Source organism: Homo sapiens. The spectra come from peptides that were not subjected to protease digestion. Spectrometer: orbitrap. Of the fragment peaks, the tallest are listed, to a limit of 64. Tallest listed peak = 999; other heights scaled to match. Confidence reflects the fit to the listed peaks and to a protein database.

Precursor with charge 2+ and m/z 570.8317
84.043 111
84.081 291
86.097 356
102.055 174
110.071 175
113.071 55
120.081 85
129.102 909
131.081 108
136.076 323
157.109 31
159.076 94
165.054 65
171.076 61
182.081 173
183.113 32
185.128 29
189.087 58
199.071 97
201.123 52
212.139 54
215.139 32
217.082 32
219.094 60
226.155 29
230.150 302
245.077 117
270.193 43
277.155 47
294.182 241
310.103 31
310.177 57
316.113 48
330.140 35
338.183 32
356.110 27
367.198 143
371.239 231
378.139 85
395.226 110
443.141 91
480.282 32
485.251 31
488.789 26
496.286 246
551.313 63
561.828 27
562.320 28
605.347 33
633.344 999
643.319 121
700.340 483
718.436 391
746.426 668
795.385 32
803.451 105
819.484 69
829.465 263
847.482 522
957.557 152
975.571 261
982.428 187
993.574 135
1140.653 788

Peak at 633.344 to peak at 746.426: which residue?
Gap 113.082: leucine or isoleucine (L/I), residue mass 113.084.

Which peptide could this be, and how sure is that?
#1 RLPEHITKF 99%

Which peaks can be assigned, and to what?
b5 = 633.344; parent = 1140.653; b6 = 746.426; b7 = 847.482; a6 = 718.436; immonium L/I = 86.097; immonium K-NH3 = 84.081; b7-H2O = 829.465; b8 = 975.571; b4 = 496.286; y2 = 294.182; immonium H = 110.071; immonium E = 102.055; b8-H2O = 957.557; immonium E-H2O = 84.043; y3 = 395.226; immonium F = 120.081; a7 = 819.484; y2-NH3 = 277.155; b2 = 270.193; a5 = 605.347; parent-NH3^2+ = 562.320; parent-H2O^2+ = 561.828

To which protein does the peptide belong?
Serine/threonine-protein kinase D1 (PRKD1, Q15139), residues 677 to 685.